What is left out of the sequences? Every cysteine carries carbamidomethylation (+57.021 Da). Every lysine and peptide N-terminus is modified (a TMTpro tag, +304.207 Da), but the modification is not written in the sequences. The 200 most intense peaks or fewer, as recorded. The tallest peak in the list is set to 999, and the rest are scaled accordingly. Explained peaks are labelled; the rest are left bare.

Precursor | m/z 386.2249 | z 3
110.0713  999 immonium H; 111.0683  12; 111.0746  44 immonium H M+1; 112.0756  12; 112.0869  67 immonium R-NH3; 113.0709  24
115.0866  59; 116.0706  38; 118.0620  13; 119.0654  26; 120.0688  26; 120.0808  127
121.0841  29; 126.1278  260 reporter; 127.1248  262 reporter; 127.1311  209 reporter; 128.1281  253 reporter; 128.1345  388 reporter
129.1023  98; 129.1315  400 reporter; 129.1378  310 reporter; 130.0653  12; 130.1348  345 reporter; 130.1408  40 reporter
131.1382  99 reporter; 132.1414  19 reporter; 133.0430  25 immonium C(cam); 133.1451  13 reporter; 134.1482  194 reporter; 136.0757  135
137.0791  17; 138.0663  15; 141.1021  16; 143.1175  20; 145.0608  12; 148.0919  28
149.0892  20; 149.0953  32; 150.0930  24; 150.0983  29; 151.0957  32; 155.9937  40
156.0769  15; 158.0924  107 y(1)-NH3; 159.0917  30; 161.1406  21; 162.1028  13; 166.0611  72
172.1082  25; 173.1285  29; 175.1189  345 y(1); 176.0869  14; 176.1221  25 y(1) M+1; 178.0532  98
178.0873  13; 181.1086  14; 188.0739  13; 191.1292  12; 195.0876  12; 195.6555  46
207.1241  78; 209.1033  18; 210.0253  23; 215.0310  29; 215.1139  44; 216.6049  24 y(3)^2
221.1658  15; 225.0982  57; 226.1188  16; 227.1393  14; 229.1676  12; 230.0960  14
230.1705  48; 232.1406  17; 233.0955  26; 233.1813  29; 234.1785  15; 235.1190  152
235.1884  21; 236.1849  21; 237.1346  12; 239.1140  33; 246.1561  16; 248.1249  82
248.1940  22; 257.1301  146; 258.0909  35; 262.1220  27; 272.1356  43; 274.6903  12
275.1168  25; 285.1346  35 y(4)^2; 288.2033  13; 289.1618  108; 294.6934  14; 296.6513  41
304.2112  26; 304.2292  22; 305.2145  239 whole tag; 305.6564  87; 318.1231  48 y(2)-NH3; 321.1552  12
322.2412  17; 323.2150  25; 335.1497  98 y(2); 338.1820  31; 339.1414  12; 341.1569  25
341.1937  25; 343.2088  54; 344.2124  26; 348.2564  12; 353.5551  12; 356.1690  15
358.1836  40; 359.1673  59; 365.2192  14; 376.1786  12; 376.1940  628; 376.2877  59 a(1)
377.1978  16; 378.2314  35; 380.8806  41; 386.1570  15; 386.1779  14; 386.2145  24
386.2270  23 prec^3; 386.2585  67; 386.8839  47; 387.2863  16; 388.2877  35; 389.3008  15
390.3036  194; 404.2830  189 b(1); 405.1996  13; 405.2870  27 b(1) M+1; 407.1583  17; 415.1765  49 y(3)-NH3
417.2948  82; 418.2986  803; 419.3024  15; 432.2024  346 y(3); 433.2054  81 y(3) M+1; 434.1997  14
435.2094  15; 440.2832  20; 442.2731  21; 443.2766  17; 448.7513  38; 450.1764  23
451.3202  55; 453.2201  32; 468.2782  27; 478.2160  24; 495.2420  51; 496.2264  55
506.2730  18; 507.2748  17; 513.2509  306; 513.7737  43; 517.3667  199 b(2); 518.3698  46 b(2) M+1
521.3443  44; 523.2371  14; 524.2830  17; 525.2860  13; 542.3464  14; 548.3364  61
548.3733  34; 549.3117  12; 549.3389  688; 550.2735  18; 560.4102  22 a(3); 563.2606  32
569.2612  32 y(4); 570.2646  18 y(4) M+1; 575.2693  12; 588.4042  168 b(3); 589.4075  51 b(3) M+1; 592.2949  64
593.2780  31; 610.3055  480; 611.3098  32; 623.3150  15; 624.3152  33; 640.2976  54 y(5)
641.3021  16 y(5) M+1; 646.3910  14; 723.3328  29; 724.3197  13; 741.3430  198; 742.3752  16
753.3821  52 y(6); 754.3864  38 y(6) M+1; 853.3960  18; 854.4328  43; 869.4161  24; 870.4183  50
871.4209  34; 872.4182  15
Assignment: VLAHPCR
How sure: almost certain, 99%
Modified residues: only the fixed ones; Theoretical neutral mass: 1155.6507 Da; Precursor error: +1.8 ppm; Share of listed intensity explained: 44%; Backbone bonds with an ion: 6 of 6; Protein: Receptor-type tyrosine-protein phosphatase T (Ptprt, Q99M80); Taxon: Mus musculus; Precursor neutral mass: 1155.653 Da
Likely co-fragmented peptide: IMPHSGGR, charge 3, m/z 386.88; its peaks: y(2) 232.14, y(3) 289.16, y(4) 376.19, y(5) 513.25, b(2) 549.34, y(6) 610.31, b(3) 646.39, y(7) 741.34

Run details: Species in the dataset: Acyrthosiphon pisum and Mus musculus. The protease here was trypsin. The experiment used HCD for fragmentation.